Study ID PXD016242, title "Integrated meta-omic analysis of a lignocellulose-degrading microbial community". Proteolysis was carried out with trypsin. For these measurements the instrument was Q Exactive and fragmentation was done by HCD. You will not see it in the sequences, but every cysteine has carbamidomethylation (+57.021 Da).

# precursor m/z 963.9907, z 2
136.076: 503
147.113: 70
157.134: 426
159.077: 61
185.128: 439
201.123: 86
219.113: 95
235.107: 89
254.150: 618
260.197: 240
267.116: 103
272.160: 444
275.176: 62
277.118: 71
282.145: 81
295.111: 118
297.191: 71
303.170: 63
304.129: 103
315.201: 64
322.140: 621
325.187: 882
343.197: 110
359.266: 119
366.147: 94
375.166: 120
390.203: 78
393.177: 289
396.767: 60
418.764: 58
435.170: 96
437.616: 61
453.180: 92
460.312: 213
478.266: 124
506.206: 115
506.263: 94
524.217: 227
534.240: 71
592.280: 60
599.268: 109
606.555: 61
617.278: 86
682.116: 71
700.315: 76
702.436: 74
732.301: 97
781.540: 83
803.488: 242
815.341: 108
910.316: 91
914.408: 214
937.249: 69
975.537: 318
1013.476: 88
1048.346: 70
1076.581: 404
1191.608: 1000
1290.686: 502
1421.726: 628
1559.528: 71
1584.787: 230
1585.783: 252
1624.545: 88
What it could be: {"AISAYMVDTGDTELTVLK": 0.99}
Elemental formula: C84H139N19O30S | Precursor mass error: +0.6 ppm | Backbone bonds with an ion: 14 of 17 | Source protein: Prepilin-type N-terminal cleavage/methylation domain-containing protein (Cthe_1104, A3DEF7) | Residues: 56-73 | Protein's organism: Acetivibrio thermocellus | Measured neutral mass: 1925.967 Da
Assigned peaks:
mz,ion
147.11,y1
260.20,y2
359.27,y3
460.31,y4
702.44,y6
803.49,y7
975.54,y9
1076.58,y10
1191.61,y11
1290.69,y12
1421.73,y13
1584.79,y14
185.13,b2
272.16,b3
343.20,b4
506.26,b5
254.15,b3-H2O
325.19,b4-H2O
157.13,a2
315.20,a4
478.27,a5
159.08,SA internal
201.12,IS internal
235.11,AY internal
267.12,YM-CO internal
295.11,YM internal
304.13,SAY-H2O internal
322.14,SAY internal
366.15,AYM internal
453.18,SAYM internal
136.08,imm(Y)
1585.78,y14 isotope